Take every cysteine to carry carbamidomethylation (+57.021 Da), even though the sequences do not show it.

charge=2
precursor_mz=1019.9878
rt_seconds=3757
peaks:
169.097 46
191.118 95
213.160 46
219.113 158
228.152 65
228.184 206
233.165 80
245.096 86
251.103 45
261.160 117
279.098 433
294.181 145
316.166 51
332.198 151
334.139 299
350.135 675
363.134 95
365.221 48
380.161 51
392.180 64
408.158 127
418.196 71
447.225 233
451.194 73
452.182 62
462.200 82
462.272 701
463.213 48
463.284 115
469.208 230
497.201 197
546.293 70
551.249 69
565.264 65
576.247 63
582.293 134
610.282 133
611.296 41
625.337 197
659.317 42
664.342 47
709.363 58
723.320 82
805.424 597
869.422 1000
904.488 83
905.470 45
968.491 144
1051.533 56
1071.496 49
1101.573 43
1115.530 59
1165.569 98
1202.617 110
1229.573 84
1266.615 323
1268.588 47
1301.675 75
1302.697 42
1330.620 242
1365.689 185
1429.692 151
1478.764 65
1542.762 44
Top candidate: YDAFLVTNM(+15.99)VPM(+15.99)YPAFK
Chance of being right: 99%
Modifications: oxidation on M9 and oxidation on M12 | Formula: C96H139N19O26S2 | Monoisotopic mass: 2037.9580 Da | Explained intensity: 85% | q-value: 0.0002 | From protein: Autotaxin (ENPP2, Q13822) | Neutral mass: 2037.961 Da
Peak identities:
869.422: y7
462.272: y4
350.135: b3
805.424: y7-CH4SO
279.098: b2
1266.615: y11-CH4SO
334.139: internal DAF
1330.620: y11
447.225: internal DAFL
469.208: a4
497.201: b4
625.337: y5
1365.689: y12-CH4SO
219.113: internal AF
1429.692: y12
332.198: internal AFL
294.181: y2
968.491: y8
582.293: a5
610.282: b5
408.158: internal PM(+15.99)Y
261.160: internal FL
1165.569: y10-CH4SO
191.118: internal AF-CO
363.134: internal TNM(+15.99)
245.096: internal PM(+15.99)
1229.573: y10
904.488: y8-CH4SO
723.320: internal PM(+15.99)YPAF
462.200: internal VTNM(+15.99)
233.165: internal FL-CO
1478.764: y13-CH4SO
576.247: internal PM(+15.99)YPA
1115.530: y9
709.363: b6
1051.533: y9-CH4SO
316.166: internal PAF
1071.496: b9
365.221: y3
213.160: internal LV
169.097: internal PA
251.103: a2
1542.762: y13

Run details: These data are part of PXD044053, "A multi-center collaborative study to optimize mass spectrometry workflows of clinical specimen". Sample source (organism): Homo sapiens. Proteins were proteolysed with trypsin. Ions fragmented via HCD.